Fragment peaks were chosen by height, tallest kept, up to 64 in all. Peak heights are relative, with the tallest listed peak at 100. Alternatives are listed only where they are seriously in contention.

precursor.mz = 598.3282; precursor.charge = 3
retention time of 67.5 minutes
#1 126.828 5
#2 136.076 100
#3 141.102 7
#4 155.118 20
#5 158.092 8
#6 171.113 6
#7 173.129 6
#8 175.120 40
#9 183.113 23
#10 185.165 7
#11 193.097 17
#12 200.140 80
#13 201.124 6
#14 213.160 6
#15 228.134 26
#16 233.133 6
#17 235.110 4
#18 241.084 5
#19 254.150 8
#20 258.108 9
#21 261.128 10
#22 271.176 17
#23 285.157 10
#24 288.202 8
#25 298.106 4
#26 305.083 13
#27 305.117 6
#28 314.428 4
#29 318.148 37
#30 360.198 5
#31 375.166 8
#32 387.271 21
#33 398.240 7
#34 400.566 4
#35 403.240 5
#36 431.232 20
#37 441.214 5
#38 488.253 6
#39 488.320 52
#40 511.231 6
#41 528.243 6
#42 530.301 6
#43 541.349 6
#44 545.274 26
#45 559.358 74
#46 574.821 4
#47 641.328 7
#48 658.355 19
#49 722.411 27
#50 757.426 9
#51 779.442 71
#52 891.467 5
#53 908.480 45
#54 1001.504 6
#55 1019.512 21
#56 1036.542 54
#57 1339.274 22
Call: NIGLM(ox)LVQEGYATVIR (prob. 0.99)
Modifications: oxidation on M5 | Theoretical neutral mass: 1791.9553 Da | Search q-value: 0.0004 | Protein: Probable endonuclease LCL3 (SMACR_05033, A0A8S9A2R0) | Residues: 406-421 | Species: Sordaria macrospora | Precursor neutral mass: 1791.963 Da | Stretches of unproven order: N1-I2
Fragment matches: 136.076 imm. Y, 158.092 y1-NH3+, 171.113 int(IG), 173.129 int(TV-CO), 175.120 y1+, 183.113 int(TV-H2O), 185.165 int(LV-CO), 200.140 a2+, 201.124 int(TV), 213.160 int(LV), 228.134 b2+, 233.133 int(LM(ox)-CO), 235.110 int(YA), 258.108 int(QE), 261.128 int(LM(ox)), 271.176 y2-NH3+, 285.157 b3+, 288.202 y2+, 318.148 int(GLM(ox)), 360.198 int(M(ox)LV), 387.271 y3+, 398.240 b4+, 431.232 int(IGLM(ox)), 488.253 int(M(ox)LVQ), 488.320 y4+, 528.243 b5-NH3+, 541.349 y5-H2O+, 545.274 b5+, 559.358 y5+, 641.328 b6-NH3+, 658.355 b6+, 722.411 y6+, 757.426 b7+, 779.442 y7+, 891.467 y8-NH3+, 908.480 y8+, 1019.512 y9-NH3+, 1036.542 y9+

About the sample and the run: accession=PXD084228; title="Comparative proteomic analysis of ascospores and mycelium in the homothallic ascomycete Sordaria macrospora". The biological source of the sample is Sordaria macrospora. Experimental condition: genotype: wild type; medium: SWG medium. Protease used: trypsin. Spectra from Q Exactive HF, fragmentation method HCD.